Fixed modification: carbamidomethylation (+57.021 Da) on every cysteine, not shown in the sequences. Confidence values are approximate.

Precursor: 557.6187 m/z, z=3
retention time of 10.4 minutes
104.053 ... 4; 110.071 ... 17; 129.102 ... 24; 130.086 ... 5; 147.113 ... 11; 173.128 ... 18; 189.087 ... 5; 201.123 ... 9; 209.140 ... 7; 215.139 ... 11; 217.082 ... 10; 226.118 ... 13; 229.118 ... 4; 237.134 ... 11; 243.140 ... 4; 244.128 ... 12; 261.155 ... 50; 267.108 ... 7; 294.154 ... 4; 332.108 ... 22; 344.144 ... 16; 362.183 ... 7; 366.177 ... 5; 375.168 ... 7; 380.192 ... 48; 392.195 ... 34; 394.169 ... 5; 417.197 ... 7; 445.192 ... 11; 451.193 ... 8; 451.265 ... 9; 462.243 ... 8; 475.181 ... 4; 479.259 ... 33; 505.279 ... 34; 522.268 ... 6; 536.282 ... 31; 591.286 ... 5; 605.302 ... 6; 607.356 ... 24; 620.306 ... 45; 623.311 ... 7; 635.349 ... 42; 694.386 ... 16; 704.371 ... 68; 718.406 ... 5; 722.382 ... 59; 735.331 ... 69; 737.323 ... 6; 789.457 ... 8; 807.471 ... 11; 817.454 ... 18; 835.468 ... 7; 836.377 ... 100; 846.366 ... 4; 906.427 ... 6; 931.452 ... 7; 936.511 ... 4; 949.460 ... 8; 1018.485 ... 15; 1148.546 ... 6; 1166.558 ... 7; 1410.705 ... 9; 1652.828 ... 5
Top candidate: LEHVGVSLTDDLMNK
Posterior probability: 99%
PTMs: none; Mass error: -0.1 ppm; Explained intensity: 90%; Bond coverage: 12 of 14; Measured neutral mass: 1669.834 Da; Order not shown by the fragments: L1-H3
What each peak is: 836.38 y7, 735.33 y6, 704.37 b7-18, 722.38 b7, 261.16 y2, 380.19 b3, 620.31 y5, 635.35 b6, 392.20 y3, 505.28 y4, 479.26 b4, 536.28 b5, 129.10 y1-18, 607.36 a6, 332.11 internal-TDD, 817.45 b8-18, 173.13 internal-SL-28, 110.07 immonium H, 694.39 a7, 344.14 internal-DDL, 1018.49 y9-18, 244.13 y2-17, 807.47 a8, 445.19 internal-LTDD, 237.13 internal-HV, 147.11 y1, 215.14 a2, 217.08 internal-TD, 451.27 a4, 201.12 internal-SL, 949.46 y8, 835.47 b8, 209.14 internal-HV-28, 375.17 y3-17, 931.45 y8-18, 267.11 internal-EH, 417.20 internal-SLTD, 1166.56 b11, 362.18 b3-18, 1148.55 b11-18, 130.09 y1-17, 189.09 internal-TD-28, 366.18 internal-EHV, 104.05 immonium M, 229.12 internal-DL, 936.51 b9, 475.18 internal-DDLM, 294.15 internal-HVG

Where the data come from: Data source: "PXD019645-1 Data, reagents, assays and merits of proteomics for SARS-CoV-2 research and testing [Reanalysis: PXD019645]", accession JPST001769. Protease used: trypsin. Instrument used: Orbitrap Fusion Lumos.